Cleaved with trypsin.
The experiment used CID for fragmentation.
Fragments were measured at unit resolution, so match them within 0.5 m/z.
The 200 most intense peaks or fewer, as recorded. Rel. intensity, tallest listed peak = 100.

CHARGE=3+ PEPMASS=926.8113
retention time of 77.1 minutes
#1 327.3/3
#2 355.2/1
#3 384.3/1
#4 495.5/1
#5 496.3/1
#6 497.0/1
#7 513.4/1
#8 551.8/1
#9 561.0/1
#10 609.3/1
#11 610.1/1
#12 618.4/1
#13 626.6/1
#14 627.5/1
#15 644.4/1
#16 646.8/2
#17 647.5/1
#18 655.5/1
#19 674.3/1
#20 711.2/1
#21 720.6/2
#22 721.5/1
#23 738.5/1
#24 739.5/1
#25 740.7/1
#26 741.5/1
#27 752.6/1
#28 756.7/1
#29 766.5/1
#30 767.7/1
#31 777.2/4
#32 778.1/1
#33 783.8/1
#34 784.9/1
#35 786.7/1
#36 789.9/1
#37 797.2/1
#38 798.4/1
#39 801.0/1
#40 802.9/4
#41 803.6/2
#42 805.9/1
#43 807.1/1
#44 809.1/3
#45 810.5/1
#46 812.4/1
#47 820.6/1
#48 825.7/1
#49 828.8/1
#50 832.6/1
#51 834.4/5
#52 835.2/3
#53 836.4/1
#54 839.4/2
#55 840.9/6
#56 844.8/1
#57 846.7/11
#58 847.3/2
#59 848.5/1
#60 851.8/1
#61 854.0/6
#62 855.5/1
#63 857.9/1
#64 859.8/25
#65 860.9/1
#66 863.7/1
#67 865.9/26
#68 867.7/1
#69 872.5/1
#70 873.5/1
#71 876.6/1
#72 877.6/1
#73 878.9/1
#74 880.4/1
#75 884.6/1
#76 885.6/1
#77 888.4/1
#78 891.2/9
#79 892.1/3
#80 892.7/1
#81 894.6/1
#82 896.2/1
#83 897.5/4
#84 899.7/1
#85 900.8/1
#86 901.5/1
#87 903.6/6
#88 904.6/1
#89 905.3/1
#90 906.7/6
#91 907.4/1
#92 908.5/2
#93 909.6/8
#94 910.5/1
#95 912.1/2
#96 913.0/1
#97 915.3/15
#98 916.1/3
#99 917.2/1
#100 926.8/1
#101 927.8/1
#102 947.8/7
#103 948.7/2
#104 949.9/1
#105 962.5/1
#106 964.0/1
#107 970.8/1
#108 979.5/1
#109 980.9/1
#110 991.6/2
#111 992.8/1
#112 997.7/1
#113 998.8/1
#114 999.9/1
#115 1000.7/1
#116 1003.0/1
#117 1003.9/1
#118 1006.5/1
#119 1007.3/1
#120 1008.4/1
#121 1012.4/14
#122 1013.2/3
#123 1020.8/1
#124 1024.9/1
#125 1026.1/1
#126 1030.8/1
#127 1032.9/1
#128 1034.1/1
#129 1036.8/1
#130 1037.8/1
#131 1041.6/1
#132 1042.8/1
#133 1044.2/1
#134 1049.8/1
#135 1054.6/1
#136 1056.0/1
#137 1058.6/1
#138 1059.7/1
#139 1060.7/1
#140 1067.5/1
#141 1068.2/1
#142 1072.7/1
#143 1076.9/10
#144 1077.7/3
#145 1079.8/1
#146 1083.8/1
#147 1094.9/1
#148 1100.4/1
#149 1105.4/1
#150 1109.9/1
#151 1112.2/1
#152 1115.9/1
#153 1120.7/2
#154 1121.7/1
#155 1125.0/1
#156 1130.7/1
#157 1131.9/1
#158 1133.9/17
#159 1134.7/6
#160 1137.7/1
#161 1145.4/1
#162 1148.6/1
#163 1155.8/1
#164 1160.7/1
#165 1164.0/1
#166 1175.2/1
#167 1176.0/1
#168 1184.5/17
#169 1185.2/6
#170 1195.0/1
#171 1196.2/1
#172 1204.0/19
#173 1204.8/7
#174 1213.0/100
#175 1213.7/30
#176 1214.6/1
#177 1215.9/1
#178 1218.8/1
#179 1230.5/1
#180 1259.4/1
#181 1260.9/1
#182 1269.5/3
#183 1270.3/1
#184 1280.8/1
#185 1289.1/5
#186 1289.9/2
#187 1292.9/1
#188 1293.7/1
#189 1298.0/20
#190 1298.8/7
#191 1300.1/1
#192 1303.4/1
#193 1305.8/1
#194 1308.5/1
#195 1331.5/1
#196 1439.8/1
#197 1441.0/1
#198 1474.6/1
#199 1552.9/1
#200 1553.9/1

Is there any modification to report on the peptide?
The answer is no.

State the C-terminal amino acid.
Lysine, symbol K.

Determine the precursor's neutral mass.
It is 2777.412 Da, since (m/z − 1.00728) × 3 gives that value.

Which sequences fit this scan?
ALGIGTNEEIIDLFGDEPKLQGSFSK - 0.99

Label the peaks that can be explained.
1213.0 y22++, 865.9 y24+++, 859.8 y24-H2O+++ or y24-NH3+++, 1298.0 y24++, 1204.0 y22-H2O++ or y22-NH3++, 1184.5 y21++, 1133.9 y20++, 1012.4 y18++, 846.7 y23+++, 1076.9 y19++, 891.2 y16++, 947.8 y17++, 834.4 y15++, 777.2 y14++, 1269.5 y23++, 809.1 y22+++, 991.6 y9+, 992.8 y9+ 13C